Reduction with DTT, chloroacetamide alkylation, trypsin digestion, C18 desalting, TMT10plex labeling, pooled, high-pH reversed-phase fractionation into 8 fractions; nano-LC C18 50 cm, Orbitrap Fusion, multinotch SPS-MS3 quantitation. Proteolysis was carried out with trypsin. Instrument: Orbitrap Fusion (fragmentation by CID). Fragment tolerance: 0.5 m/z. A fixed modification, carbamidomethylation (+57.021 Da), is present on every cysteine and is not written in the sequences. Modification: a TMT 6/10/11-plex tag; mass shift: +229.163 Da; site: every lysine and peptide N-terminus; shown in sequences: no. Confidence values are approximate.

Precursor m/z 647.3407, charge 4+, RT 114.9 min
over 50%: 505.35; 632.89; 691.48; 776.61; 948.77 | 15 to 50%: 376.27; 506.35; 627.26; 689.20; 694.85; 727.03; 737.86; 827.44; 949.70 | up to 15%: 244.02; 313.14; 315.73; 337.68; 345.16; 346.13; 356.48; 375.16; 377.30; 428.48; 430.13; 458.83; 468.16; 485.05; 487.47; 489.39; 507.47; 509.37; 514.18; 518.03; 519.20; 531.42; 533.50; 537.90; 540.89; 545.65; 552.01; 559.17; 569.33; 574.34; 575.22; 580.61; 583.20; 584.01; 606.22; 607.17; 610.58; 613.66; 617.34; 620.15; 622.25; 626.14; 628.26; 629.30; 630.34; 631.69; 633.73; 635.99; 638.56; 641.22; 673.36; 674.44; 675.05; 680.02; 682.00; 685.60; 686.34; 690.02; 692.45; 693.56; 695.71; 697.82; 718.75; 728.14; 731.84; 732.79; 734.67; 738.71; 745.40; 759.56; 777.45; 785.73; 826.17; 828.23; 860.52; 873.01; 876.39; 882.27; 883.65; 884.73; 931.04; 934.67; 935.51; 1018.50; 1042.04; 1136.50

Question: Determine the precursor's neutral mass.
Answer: Take the m/z, subtract 1.00728, multiply what remains by 4, and you get 2585.334 Da.

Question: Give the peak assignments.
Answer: 376.27 y1 +K | 505.35 y2 +E | 346.13 y3(2+) +W | 876.39 b5 | 641.22 b9(2+) | 727.03 b11(2+) +TA | 776.61 b12(2+) +V | 948.77 b15(2+) +TNE | 691.48 y3 or b10(2+) | 377.30 y1 isotope | 506.35 y2 isotope

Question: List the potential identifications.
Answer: RTFLETSTDTAVTNEWEK
Est. probability: 0.99

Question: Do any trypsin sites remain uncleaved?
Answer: The number of missed sites is 1: after R1.

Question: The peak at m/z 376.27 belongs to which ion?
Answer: The annotation at m/z 376.27 is y1, which stands for the last residue (K), charge 1+.